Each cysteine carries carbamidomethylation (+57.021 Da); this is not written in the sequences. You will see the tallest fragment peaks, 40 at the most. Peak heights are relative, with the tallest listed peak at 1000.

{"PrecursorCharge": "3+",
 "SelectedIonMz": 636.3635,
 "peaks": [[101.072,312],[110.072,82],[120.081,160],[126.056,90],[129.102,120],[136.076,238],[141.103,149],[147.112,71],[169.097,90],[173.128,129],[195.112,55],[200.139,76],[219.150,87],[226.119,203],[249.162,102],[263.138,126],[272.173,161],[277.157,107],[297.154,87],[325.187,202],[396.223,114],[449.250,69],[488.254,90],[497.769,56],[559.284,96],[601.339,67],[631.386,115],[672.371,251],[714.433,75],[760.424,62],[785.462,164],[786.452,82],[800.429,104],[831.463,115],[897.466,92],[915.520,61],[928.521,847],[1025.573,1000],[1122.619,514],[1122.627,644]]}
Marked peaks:
- y(1), 147.112
- y(5), 631.386
- y(6), 760.424
- y(7), 831.463
- y(8), 928.521
- y(9), 1025.573
- y(10), 1122.627
- b(2), 169.097
- b(3), 297.154
- b(4), 396.223
- b(5), 559.284
- b(6), 672.371
- b(7), 785.462
- y(1)-H2O, 129.102
- a(2), 141.103
- internal-PP, 195.112
- internal-PQ, 226.119
- internal-VY, 263.138
- internal-PQV, 325.187
- imm Q, 101.072
- imm Y, 136.076
Sequences that fit: {"APQVYILPPPAEQLSRK": "confident, 99%"}
Modified residues: none
Molecular formula: C88H143N23O24
Theoretical neutral mass: 1906.0676 Da
Bond coverage: 12 of 16
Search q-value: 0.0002
Observed mass: 1906.069 Da

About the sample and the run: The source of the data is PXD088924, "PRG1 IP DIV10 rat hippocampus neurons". Sample from Rattus norvegicus. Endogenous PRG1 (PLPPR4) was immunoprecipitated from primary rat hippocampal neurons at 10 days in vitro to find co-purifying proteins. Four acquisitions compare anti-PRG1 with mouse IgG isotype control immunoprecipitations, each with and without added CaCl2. Conditions of this sample: material: primary hippocampal neurons, immunoprecipitate; time: 10 days in vitro. Peptides were generated by digestion with trypsin. Data acquired on Q Exactive HF-X. Where isotope peaks gave a fragment's charge, it was converted to its singly charged m/z.